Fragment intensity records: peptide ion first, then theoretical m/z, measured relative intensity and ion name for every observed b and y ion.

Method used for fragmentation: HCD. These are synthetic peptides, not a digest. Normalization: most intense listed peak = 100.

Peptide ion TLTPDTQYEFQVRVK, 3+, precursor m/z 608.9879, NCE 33
m/z=147.113, I=8 [y1]
m/z=215.139, I=100 [b2]
m/z=246.181, I=5 [y2]
m/z=251.179, I=1 [y4^2]
m/z=315.208, I=1 [y5^2]
m/z=316.187, I=18 [b3]
m/z=388.742, I=7 [y6^2]
m/z=402.282, I=22 [y3]
m/z=453.264, I=2 [y7^2]
m/z=501.351, I=21 [y4]
m/z=534.795, I=4 [y8^2]
m/z=598.825, I=4 [y9^2]
m/z=629.409, I=21 [y5]
m/z=649.349, I=21 [y10^2]
m/z=706.862, I=16 [y11^2]
m/z=755.388, I=64 [y12^2]
m/z=757.373, I=1 [b7]
m/z=776.478, I=33 [y6]
m/z=805.912, I=39 [y13^2]
m/z=905.520, I=24 [y7]
m/z=1068.584, I=30 [y8]
m/z=1196.642, I=9 [y9]
m/z=1297.690, I=8 [y10]
m/z=1412.717, I=7 [y11]
m/z=1509.770, I=1 [y12]

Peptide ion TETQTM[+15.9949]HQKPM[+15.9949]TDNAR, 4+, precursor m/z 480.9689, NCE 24
m/z=175.119, I=1 [y1]
m/z=231.098, I=14 [b2]
m/z=332.145, I=1 [b3]
m/z=360.199, I=1 [y3]
m/z=405.196, I=1 [y10^3]
m/z=410.685, I=1 [y7^2]
m/z=454.208, I=1 [y11^3]
m/z=460.204, I=1 [b4]
m/z=474.732, I=1 [y8^2]
m/z=475.226, I=1 [y4]
m/z=487.891, I=3 [y12^3]
m/z=530.577, I=3 [y13^3]
m/z=538.761, I=1 [y9^2]
m/z=559.240, I=1 [b14^3]
m/z=564.259, I=100 [y14^3]
m/z=576.274, I=1 [y5]
m/z=607.274, I=17 [y15^3]
m/z=680.808, I=1 [y11^2]
m/z=731.332, I=3 [y12^2]
m/z=795.362, I=1 [y13^2]
m/z=820.362, I=1 [y7]

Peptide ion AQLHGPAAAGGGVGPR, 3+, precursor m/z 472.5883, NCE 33
m/z=175.119, I=21 [y1]
m/z=200.103, I=6 [b2]
m/z=214.634, I=3 [y4^2]
m/z=243.145, I=9 [y5^2]
m/z=271.656, I=2 [y6^2]
m/z=272.172, I=6 [y2]
m/z=300.167, I=4 [y7^2]
m/z=329.193, I=57 [y3]
m/z=335.685, I=3 [y8^2]
m/z=338.182, I=7 [b7^2]
m/z=373.701, I=6 [b8^2]
m/z=409.219, I=4 [b9^2]
m/z=428.262, I=11 [y4]
m/z=450.246, I=7 [b4]
m/z=466.241, I=4 [b11^2]
m/z=485.283, I=22 [y5]
m/z=507.267, I=13 [b5]
m/z=542.305, I=36 [y6]
m/z=552.289, I=4 [y13^2]
m/z=599.326, I=100 [y7]
m/z=604.320, I=5 [b6]
m/z=608.831, I=3 [y14^2]
m/z=621.323, I=4 [b15^2]
m/z=670.363, I=26 [y8]
m/z=675.357, I=25 [b7]
m/z=741.400, I=7 [y9]
m/z=746.394, I=44 [b8]
m/z=817.432, I=7 [b9]
m/z=874.453, I=3 [b10]
m/z=966.512, I=2 [y12]
m/z=988.496, I=5 [b12]

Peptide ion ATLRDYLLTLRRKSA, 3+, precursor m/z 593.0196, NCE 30
m/z=173.092, I=18 [b2]
m/z=177.087, I=13 [y2]
m/z=305.182, I=16 [y3]
m/z=360.687, I=4 [b6^2]
m/z=365.738, I=8 [y6^2]
m/z=416.262, I=4 [y7^2]
m/z=417.229, I=3 [b7^2]
m/z=442.277, I=6 [b4]
m/z=461.283, I=8 [y4]
m/z=472.804, I=8 [y8^2]
m/z=524.295, I=3 [b9^2]
m/z=529.346, I=6 [y9^2]
m/z=557.304, I=60 [b5]
m/z=610.877, I=100 [y10^2]
m/z=658.888, I=10 [b11^2]
m/z=668.391, I=37 [y11^2]
m/z=720.367, I=14 [b6]
m/z=736.938, I=13 [b12^2]
m/z=833.452, I=20 [b7]
m/z=946.536, I=6 [b8]

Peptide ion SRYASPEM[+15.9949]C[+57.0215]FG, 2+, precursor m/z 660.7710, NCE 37
m/z=223.108, I=16 [y2]
m/z=244.140, I=10 [b2]
m/z=331.666, I=9 [b6^2]
m/z=383.138, I=8 [y3]
m/z=396.188, I=5 [b7^2]
m/z=407.204, I=7 [b3]
m/z=469.705, I=5 [b8^2]
m/z=478.241, I=17 [b4]
m/z=530.174, I=3 [y4]
m/z=565.273, I=73 [b5]
m/z=662.326, I=3 [b6]
m/z=756.269, I=3 [y6]
m/z=791.368, I=100 [b7]
m/z=938.404, I=25 [b8]
m/z=1098.434, I=8 [b9]

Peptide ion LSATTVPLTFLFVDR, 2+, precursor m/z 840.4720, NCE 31
m/z=175.119, I=11 [y1]
m/z=201.123, I=5 [b2]
m/z=373.208, I=3 [b4]
m/z=536.283, I=2 [y4]
m/z=554.313, I=2 [y9^2]
m/z=603.848, I=1 [y10^2]
m/z=649.367, I=1 [y5]
m/z=796.435, I=3 [y6]
m/z=897.483, I=4 [y7]
m/z=1010.567, I=3 [y8]
m/z=1107.620, I=100 [y9]
m/z=1206.688, I=10 [y10]
m/z=1307.736, I=11 [y11]
m/z=1408.783, I=3 [y12]
m/z=1479.821, I=1 [y13]
m/z=1566.853, I=1 [y14]

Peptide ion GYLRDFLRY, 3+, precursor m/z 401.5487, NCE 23
m/z=182.081, I=1 [y1]
m/z=221.092, I=4 [b2]
m/z=226.137, I=1 [y3^2]
m/z=245.642, I=1 [b4^2]
m/z=299.671, I=1 [y4^2]
m/z=303.156, I=1 [b5^2]
m/z=334.176, I=1 [b3]
m/z=338.182, I=1 [y2]
m/z=376.690, I=1 [b6^2]
m/z=435.235, I=7 [y6^2]
m/z=451.266, I=4 [y3]
m/z=490.277, I=1 [b4]
m/z=491.777, I=100 [y7^2]
m/z=511.283, I=1 [b8^2]
m/z=573.309, I=4 [y8^2]
m/z=598.335, I=1 [y4]
m/z=605.304, I=1 [b5]
m/z=713.362, I=1 [y5]
m/z=752.373, I=1 [b6]

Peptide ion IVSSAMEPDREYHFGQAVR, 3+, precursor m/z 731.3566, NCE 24
m/z=175.119, I=7 [y1]
m/z=213.160, I=19 [b2]
m/z=300.192, I=2 [b3]
m/z=407.720, I=3 [y7^2]
m/z=530.305, I=3 [y5]
m/z=631.823, I=5 [y10^2]
m/z=677.373, I=4 [y6]
m/z=737.863, I=10 [y12^2]
m/z=802.384, I=6 [y13^2]
m/z=831.883, I=7 [b14^2]
m/z=867.904, I=14 [y14^2]
m/z=903.423, I=5 [y15^2]
m/z=930.424, I=2 [b9]
m/z=946.939, I=9 [y16^2]
m/z=990.455, I=100 [y17^2]
m/z=1039.989, I=10 [y18^2]

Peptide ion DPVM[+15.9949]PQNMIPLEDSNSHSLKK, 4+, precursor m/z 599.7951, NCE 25
m/z=147.113, I=1 [y1]
m/z=159.113, I=1 [y4^3]
m/z=213.087, I=1 [b2]
m/z=275.208, I=1 [y2]
m/z=312.155, I=1 [b3]
m/z=450.749, I=1 [y8^2]
m/z=452.237, I=16 [y12^3]
m/z=459.191, I=2 [b4]
m/z=489.932, I=1 [y13^3]
m/z=508.262, I=1 [y9^2]
m/z=572.783, I=4 [y10^2]
m/z=614.312, I=3 [y16^3]
m/z=629.325, I=4 [y11^2]
m/z=646.663, I=1 [y17^3]
m/z=677.852, I=100 [y12^2]
m/z=684.302, I=1 [b6]
m/z=734.394, I=4 [y13^2]
m/z=798.345, I=19 [b7]
m/z=799.914, I=1 [y14^2]
m/z=813.458, I=1 [y7]
m/z=900.490, I=1 [y8]
m/z=929.386, I=17 [b8]
m/z=1015.517, I=1 [y9]
m/z=1042.470, I=3 [b9]
m/z=1144.559, I=2 [y10]
m/z=1257.643, I=1 [y11]

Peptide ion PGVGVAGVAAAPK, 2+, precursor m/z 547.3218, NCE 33
m/z=147.113, I=9 [y1]
m/z=155.081, I=100 [b2]
m/z=244.166, I=83 [y2]
m/z=254.150, I=49 [b3]
m/z=311.171, I=49 [b4]
m/z=315.203, I=18 [y3]
m/z=342.706, I=1 [y8^2]
m/z=386.240, I=10 [y4]
m/z=392.240, I=2 [y9^2]
m/z=410.240, I=31 [b5]
m/z=457.277, I=14 [y5]
m/z=470.285, I=2 [y11^2]
m/z=481.277, I=15 [b6]
m/z=556.345, I=4 [y6]
m/z=613.367, I=36 [y7]
m/z=637.367, I=7 [b8]
m/z=684.404, I=68 [y8]
m/z=708.404, I=6 [b9]
m/z=779.441, I=9 [b10]
m/z=783.472, I=14 [y9]
m/z=840.494, I=64 [y10]
m/z=850.478, I=9 [b11]
m/z=939.562, I=15 [y11]
m/z=996.584, I=30 [y12]

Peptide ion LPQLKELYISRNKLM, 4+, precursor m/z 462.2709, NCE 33
m/z=150.058, I=40 [y1]
m/z=211.144, I=19 [b2]
m/z=263.142, I=13 [y2]
m/z=339.203, I=21 [b3]
m/z=355.216, I=8 [b6^2]
m/z=431.252, I=14 [y7^2]
m/z=465.599, I=3 [y11^3]
m/z=512.784, I=17 [y8^2]
m/z=528.647, I=31 [b13^3]
m/z=569.326, I=10 [y9^2]
m/z=578.331, I=100 [y14^3]
m/z=633.847, I=14 [y10^2]
m/z=661.381, I=6 [y5]
m/z=671.398, I=5 [b11^2]
m/z=697.895, I=22 [y11^2]
m/z=709.424, I=6 [b6]
m/z=748.413, I=29 [y6]
m/z=754.437, I=23 [y12^2]
m/z=792.467, I=14 [b13^2]
m/z=818.466, I=4 [y13^2]
m/z=861.497, I=24 [y7]
m/z=1024.561, I=12 [y8]
m/z=1137.645, I=4 [y9]
m/z=1266.688, I=6 [y10]